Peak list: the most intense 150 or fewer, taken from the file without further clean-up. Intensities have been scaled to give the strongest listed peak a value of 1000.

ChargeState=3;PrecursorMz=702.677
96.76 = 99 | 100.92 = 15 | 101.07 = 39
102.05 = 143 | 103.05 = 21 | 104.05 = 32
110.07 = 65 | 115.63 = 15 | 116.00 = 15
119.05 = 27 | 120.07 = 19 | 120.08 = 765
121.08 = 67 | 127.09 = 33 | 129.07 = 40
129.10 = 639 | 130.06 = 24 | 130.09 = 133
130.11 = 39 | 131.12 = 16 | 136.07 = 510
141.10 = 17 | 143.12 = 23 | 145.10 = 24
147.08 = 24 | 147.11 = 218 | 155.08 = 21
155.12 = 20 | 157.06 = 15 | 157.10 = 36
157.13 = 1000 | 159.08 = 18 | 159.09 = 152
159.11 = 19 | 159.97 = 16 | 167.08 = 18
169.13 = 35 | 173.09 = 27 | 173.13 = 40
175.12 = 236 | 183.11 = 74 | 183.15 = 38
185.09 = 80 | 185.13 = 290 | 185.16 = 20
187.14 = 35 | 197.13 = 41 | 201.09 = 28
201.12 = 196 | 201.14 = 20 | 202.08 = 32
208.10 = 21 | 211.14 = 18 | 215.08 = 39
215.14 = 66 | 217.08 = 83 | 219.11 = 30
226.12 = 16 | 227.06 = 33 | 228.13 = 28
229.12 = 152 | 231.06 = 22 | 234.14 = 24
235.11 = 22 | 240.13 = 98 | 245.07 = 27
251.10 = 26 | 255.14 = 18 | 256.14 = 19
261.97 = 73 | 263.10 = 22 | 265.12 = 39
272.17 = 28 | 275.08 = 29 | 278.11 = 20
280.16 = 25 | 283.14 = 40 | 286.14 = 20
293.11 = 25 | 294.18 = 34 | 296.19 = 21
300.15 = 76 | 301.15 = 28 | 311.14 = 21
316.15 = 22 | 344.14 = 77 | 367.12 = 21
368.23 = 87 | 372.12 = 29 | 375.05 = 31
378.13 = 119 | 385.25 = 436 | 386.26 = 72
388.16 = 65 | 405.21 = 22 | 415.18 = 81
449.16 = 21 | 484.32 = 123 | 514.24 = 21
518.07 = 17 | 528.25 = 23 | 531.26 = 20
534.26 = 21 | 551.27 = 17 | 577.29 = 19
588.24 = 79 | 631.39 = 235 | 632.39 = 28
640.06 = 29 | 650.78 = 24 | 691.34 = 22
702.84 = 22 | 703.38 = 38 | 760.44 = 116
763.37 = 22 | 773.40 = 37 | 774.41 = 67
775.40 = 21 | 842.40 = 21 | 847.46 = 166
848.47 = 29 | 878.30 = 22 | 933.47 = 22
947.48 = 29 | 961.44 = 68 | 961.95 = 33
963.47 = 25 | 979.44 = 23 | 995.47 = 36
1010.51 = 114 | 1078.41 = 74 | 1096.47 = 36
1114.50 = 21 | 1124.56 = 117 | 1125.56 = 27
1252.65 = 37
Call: ALDDFYEKNYSEFVPLR
How sure: confident
Runners-up: none in contention
Modified residues: none | Formula: C98H140N22O30 | Theoretical neutral mass: 2105.0106 Da | Intensity explained: 59% | Backbone bonds with an ion: 11 of 16 | Protein: H(+)-transporting two-sector ATPase (TRIADDRAFT_50246, B3RW75) | Observed mass: 2105.009 Da
Peaks accounted for:
102.05,imm E
120.08,imm F
121.08,imm F iso1
136.07,imm Y
157.13,a2
169.13,internal VP-CO
175.12,y1
183.15,internal PL-CO
185.13,b2
197.13,internal VP
201.12,internal LD-CO
211.14,internal PL
217.08,internal SE
229.12,internal LD
231.06,internal DD
235.11,internal DF-CO
251.10,internal YS
263.10,internal DF
265.12,internal YE-CO
278.11,internal NY
283.14,internal FY-CO
293.11,internal YE
300.15,b3
301.15,b3 iso1
311.14,internal FY
344.14,internal LDD
368.23,y3-NH3
378.13,internal DDF
385.25,y3
386.26,y3 iso1
415.18,b4
484.32,y4
631.39,y5
632.39,y5 iso1
847.46,y7
848.47,y7 iso1
961.44,y15 2+
961.95,y15 2+ iso1
1010.51,y8
1124.56,y9
1125.56,y9 iso1
1252.65,y10

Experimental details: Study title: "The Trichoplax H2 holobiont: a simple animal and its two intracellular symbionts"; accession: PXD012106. Species: Trichoplax sp. H2. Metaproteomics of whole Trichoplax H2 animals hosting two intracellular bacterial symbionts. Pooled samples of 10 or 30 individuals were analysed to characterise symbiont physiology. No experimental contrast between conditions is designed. The sample: material: whole animals. Protease: trypsin. MS instrument: Q Exactive | fragmentation: HCD.